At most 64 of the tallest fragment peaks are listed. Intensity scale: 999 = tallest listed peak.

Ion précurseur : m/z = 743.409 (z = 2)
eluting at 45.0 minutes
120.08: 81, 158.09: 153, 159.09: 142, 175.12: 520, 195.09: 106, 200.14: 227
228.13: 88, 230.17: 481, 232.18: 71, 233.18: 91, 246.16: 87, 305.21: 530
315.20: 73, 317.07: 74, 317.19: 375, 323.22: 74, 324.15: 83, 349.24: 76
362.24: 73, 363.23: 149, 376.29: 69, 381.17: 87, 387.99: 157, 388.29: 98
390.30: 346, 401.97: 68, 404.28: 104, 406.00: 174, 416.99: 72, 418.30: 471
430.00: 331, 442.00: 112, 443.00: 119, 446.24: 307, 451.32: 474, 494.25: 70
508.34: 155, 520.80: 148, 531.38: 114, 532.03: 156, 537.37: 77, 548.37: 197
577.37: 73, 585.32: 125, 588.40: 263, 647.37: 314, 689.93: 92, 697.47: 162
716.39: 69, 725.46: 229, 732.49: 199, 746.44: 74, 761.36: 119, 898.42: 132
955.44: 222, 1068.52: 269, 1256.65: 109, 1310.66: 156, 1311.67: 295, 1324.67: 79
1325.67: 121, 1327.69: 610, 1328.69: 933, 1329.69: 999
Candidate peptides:
  [+304.2071]-LLGHWEEAAR - 0.99
Modified residues: a TMTpro tag on the N-terminus
Molecular formula: C61[13C]7H105N17[15N]2O18
Explained intensity: 37%
Cleavages seen: 8 of 9
Organism: Rattus norvegicus
Peak identities: 158.09 = y1-NH3, 159.09 = imm. W, 175.12 = y1, 246.16 = y2, 305.21 = intact tag, 317.19 = y3, 381.17 = GHW internal, 390.30 = a1, 418.30 = b1, 446.24 = y4, 494.25 = LGHW internal, 520.80 = b6 2+, 531.38 = b2, 585.32 = b7 2+, 588.40 = b3, 697.47 = a4, 725.46 = b4, 761.36 = y6, 898.42 = y7, 955.44 = y8, 1068.52 = y9

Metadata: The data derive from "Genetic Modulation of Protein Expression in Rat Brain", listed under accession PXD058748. The sample material stems from Rattus norvegicus. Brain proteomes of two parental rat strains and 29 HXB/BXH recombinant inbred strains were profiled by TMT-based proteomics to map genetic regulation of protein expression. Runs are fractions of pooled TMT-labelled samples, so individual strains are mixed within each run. Sample details: material: whole brain. enzyme=trypsin. Spectra were recorded on Orbitrap Fusion using HCD fragmentation.